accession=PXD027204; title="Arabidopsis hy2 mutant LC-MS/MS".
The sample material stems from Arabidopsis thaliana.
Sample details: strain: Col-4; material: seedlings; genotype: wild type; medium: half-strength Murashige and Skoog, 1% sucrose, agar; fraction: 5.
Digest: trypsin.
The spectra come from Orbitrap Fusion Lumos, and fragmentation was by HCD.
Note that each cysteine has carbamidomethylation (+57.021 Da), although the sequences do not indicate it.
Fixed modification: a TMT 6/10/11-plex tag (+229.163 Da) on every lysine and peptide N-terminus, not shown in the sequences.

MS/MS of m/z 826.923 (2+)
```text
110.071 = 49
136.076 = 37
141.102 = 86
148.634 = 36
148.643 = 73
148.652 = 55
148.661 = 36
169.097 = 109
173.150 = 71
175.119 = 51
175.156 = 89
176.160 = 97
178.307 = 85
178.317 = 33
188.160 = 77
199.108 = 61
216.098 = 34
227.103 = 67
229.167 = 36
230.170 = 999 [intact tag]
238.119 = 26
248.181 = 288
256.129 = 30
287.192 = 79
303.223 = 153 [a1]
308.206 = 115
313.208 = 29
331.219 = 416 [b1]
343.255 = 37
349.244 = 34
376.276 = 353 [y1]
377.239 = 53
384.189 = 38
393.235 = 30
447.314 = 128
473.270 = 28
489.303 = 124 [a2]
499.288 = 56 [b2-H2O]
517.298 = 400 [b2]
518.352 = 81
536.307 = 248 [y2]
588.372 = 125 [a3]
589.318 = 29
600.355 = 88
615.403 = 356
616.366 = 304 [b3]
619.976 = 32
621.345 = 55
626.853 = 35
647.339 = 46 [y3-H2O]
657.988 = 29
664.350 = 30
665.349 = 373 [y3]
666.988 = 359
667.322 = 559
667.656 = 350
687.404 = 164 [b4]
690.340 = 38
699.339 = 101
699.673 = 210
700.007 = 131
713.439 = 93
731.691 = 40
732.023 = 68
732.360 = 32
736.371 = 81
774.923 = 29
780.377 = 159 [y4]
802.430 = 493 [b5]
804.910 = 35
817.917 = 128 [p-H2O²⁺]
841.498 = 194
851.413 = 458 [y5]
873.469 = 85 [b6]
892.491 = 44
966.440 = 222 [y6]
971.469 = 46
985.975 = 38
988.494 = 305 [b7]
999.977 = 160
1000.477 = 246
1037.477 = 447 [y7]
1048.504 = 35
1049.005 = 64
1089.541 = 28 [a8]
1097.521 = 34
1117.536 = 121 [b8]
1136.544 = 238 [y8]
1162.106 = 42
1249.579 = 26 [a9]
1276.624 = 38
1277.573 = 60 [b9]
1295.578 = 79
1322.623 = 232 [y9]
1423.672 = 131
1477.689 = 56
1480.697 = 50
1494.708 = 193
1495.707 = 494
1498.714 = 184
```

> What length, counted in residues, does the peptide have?
The peptide has 10 residues.

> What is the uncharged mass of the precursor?
It comes to 1651.831 Da, via (m/z − 1.00728) × 2.

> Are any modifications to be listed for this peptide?
No, none.

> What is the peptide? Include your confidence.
{"TWVADADECK": 0.99}